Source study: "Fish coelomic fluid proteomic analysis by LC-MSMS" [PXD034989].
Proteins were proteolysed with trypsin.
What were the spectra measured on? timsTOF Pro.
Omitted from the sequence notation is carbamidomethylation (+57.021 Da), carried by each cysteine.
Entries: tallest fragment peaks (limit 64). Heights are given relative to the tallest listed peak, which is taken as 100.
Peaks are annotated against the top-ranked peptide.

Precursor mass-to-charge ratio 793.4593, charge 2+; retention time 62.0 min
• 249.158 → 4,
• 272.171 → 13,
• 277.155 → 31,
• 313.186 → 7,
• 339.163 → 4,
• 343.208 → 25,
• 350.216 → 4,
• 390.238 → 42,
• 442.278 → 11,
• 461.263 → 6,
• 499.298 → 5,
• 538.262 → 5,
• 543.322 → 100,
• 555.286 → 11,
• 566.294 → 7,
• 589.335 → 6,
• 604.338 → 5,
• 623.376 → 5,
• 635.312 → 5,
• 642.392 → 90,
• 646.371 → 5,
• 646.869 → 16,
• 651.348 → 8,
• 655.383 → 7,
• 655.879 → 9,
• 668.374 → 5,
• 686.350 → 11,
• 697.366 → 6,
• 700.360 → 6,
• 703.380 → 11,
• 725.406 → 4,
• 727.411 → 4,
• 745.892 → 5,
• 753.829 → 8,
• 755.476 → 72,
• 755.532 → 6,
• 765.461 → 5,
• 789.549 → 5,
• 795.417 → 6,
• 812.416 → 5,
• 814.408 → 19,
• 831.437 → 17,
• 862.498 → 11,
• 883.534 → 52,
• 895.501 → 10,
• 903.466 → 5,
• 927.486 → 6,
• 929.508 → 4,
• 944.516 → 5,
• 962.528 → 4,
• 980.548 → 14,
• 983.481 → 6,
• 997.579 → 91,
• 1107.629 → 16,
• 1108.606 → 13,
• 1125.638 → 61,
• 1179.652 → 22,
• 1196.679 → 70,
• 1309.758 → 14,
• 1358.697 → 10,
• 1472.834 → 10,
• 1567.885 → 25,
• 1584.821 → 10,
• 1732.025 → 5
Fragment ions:
mz,ion
249.158,a2
272.171,y2
277.155,b2
313.186,internal LAQ
343.208,y3
390.238,b3
442.278,y4
499.298,y9²⁺
543.322,y5
589.335,b5
642.392,y6
646.371,y12-H2O²⁺
646.869,y12-NH3²⁺
655.383,y12²⁺
655.879,y12²⁺ M+1
686.350,b6-NH3
703.380,b6
755.476,y7
814.408,b7-NH3
831.437,b7
883.534,y8
927.486,b8-NH3
944.516,b8
980.548,y9-NH3
997.579,y9
1107.629,y10-H2O
1108.606,y10-NH3
1125.638,y10
1179.652,y11-NH3
1196.679,y11
1309.758,y12
1472.834,y13
Candidate: LYLAQNQIVTVAPR
Chance of being right: 0.99
Modifications: none | Chemical formula: C72H120N20O20 | Theoretical neutral mass: 1584.8988 Da | Precursor error: +3.3 ppm | Intensity explained: 80% | Backbone bonds with an ion: 12 of 13 | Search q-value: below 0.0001 | Observed mass: 1584.904 Da